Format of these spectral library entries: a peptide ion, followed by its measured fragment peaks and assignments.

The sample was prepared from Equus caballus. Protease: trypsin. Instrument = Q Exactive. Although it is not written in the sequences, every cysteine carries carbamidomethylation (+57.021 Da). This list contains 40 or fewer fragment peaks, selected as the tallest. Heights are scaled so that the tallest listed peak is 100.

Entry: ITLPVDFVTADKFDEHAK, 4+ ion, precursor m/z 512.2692
130.087	26	y1-NH3
136.076	9	?
142.123	23	?
145.097	34	?
147.113	46	y1
169.134	57	?
173.092	17	?
173.129	10	?
183.149	79	?
187.144	45	a2
197.129	49	b2-H2O
200.140	11	y2-H2O
201.124	9	y2-NH3
203.139	8	?
209.103	9	?
211.145	25	?
215.139	19	b2
218.150	26	y2
219.149	16	?
226.118	19	?
235.108	23	?
237.124	8	?
244.129	15	?
253.155	100	?
263.103	18	?
310.213	24	b3-H2O
312.155	77	internal PVD
338.244	20	?
355.208	16	y3
357.250	83	?
366.239	15	?
425.240	10	internal LPVD
431.229	8	?
459.225	18	internal PVDF
484.251	13	y4
599.278	15	y5
746.346	26	y6
874.442	9	y7
989.466	11	y8
1060.505	10	y9
Confidence in the match: 0.99

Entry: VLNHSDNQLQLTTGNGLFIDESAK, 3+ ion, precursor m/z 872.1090
130.087	17	y1-NH3
136.076	56	?
138.055	20	?
147.113	22	y1
168.066	12	?
175.119	35	?
185.092	14	?
185.165	14	a2
197.129	12	?
201.123	21	y2-NH3
203.139	30	?
204.087	9	?
218.150	13	y2
223.108	10	?
229.093	10	internal GNG
229.119	11	internal ID
242.150	24	internal QL
305.182	19	y3
348.119	12	?
366.129	21	?
400.224	10	?
416.213	11	y4-H2O
434.226	19	y4
436.267	7	?
508.251	12	?
549.252	33	y5
662.337	27	y6
666.321	11	b6
780.365	12	b7
809.416	30	?
891.396	12	b8-NH3
908.422	46	b8
979.508	14	y9
1021.510	24	b9
1134.580	27	?
1135.584	54	?
1149.570	24	b10
1214.491	100	?
1251.616	16	y12
1352.661	14	y13
Confidence in the match: 0.99

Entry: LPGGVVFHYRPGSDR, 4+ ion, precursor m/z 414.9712
136.076	17	immonium Y
141.102	9	?
155.082	24	?
156.102	10	?
171.149	7	?
175.119	100	y1
183.149	9	a2
186.124	10	?
201.123	50	?
212.103	35	internal PGG
214.119	38	internal GGV
221.103	22	?
257.140	11	?
283.177	32	?
285.102	8	?
285.135	24	?
303.145	8	?
311.171	34	internal PGGV
338.183	7	?
344.976	38	?
382.246	6	?
384.203	6	internal VFH
410.240	10	internal PGGVV
518.272	33	?
531.253	37	y5
582.271	20	?
665.341	16	?
670.328	6	y6-NH3
676.304	6	?
729.338	10	?
813.365	8	?
833.391	16	y7-NH3
850.417	17	y7
960.435	7	?
970.450	9	y8-NH3
987.477	20	y8
1134.544	25	y9
1233.613	23	y10
1272.613	8	?
1446.725	15	y13
Confidence in the match: 0.99